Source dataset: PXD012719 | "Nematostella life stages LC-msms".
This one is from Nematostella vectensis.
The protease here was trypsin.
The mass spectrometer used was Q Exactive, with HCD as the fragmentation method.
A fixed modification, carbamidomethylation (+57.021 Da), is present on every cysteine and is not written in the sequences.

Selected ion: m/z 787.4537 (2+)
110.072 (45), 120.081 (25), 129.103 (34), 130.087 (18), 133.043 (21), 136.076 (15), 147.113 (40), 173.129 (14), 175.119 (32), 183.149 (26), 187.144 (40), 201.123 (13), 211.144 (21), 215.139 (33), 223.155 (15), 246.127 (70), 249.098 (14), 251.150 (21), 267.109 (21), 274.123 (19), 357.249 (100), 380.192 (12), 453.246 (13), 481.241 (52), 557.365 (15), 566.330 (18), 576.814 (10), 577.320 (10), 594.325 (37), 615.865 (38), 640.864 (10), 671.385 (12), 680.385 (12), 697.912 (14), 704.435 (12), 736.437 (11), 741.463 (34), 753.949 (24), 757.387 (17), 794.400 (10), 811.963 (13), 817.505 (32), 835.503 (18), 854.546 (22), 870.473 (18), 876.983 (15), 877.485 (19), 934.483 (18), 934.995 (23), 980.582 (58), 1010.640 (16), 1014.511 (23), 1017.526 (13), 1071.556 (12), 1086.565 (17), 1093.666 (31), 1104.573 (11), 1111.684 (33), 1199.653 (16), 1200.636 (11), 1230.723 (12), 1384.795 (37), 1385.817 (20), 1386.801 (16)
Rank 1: TLEHIYLFSLPIK (confidence 99%)
PTMs: none
Theoretical neutral mass: 1572.8916 Da
Error: +0.8 ppm
Intensity explained: 60%
Bonds covered: 10 of 12
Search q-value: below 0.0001
Protein's organism: Nematostella vectensis
What each peak is:
110.072 → imm(H)
120.081 → imm(F)
129.103 → y1-H2O
130.087 → y1-NH3
136.076 → imm(Y)
147.113 → y1
173.129 → int(SL-CO)
183.149 → int(LP-CO)
187.144 → a2
201.123 → int(SL)
211.144 → int(LP)
215.139 → b2
223.155 → int(HI-CO)
249.098 → int(EH-H2O)
251.150 → int(HI)
267.109 → int(EH)
357.249 → y3
380.192 → int(LEH)
453.246 → a4
481.241 → b4
557.365 → y5
566.330 → a5
594.325 → b5
615.865 → y10 2+
671.385 → y11-H2O 2+
680.385 → y11 2+
704.435 → y6
757.387 → b6
870.473 → b7
980.582 → y8
1086.565 → b9-H2O
1093.666 → y9
1104.573 → b9
1199.653 → b10-H2O
1230.723 → y10